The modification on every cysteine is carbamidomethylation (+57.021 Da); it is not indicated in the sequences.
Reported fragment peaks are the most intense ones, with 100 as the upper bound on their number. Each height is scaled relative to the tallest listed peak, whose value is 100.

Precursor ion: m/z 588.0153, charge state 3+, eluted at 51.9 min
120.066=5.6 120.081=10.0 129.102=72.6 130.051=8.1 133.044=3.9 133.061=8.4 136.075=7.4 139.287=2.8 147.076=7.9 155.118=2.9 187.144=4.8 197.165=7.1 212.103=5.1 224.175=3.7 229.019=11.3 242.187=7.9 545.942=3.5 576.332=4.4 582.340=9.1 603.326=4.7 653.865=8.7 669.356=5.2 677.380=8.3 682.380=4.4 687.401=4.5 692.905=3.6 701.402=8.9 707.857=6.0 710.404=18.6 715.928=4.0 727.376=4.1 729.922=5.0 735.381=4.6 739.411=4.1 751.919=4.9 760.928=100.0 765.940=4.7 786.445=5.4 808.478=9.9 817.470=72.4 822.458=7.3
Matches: {"KLTLTFNRTRQAVIT": "99%"}
Modified residues: none
Calculated mass: 1761.0261 Da
Explained intensity: 53%
Cleavages seen: 5 of 14
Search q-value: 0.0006
Protein match: ATP synthase F(1) complex subunit gamma, mitochondrial (ATP5F1C, P36542)
Stretches of unproven order: T5-I14
Peak assignments:
y1: 120.07
y11^2+: 653.87
y12^2+: 710.40
y13^2+: 760.93
y14^2+: 817.47
b2: 242.19
y12-H2O^2+: 701.40
y13-H2O^2+: 751.92
y14-H2O^2+: 808.48
b2-H2O: 224.18
prec-NH3^3+: 582.34
immonium F: 120.08

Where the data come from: The sample derives from Homo sapiens. Sample details: material: frontal cortex; clinical group: Alzheimer's disease. Proteins were proteolysed with Lys-N. The spectra come from Orbitrap Eclipse, and fragmentation was by HCD.